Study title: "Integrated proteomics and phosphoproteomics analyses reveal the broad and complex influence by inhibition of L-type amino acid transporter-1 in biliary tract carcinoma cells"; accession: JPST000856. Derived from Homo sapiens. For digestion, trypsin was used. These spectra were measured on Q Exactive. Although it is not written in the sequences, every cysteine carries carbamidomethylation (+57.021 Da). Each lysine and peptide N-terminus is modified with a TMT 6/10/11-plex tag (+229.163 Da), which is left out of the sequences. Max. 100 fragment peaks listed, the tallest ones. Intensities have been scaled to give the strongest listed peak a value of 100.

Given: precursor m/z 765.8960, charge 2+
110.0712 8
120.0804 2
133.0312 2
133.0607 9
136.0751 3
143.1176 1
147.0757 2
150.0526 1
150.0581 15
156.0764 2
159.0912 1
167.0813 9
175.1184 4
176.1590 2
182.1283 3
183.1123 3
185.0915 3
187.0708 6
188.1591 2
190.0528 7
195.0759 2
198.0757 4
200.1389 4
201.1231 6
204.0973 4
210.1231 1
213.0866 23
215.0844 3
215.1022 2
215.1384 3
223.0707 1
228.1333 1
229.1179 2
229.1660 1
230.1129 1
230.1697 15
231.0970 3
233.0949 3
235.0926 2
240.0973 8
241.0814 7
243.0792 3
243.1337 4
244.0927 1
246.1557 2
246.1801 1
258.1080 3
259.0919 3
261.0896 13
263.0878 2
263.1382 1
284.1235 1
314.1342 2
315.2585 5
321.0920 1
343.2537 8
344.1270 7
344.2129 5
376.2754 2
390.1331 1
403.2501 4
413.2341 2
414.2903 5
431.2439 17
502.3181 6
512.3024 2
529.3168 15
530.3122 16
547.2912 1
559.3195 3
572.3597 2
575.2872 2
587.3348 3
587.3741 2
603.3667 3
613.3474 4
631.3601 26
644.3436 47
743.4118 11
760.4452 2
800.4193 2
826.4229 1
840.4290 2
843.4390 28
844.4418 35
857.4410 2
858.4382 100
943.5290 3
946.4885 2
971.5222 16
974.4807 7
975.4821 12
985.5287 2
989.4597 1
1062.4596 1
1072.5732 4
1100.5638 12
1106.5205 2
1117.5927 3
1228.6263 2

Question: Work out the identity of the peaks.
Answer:
133.06: y1
204.10: y2
343.25: b1
414.29: b2
529.32: b3
644.34: b4
743.41: b5
858.44: b6
971.52: b7
1100.56: b8
1228.63: b9
187.07: y2-NH3
840.43: b6-H2O
315.26: a1
943.53: a7
1072.57: a8
230.17: intact tag

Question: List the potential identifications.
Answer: LADDVDLEQVAN [99%]

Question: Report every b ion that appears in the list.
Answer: b1, b2, b3, b4, b5, b6, b7, b8 and b9.

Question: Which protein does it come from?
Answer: Transitional endoplasmic reticulum ATPase (VCP, P55072), residues 390 to 401.

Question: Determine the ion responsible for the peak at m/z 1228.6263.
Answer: You are looking at b9 at m/z 1228.6263, which corresponds to the first 9 residues (LADDVDLEQ), charge 1+.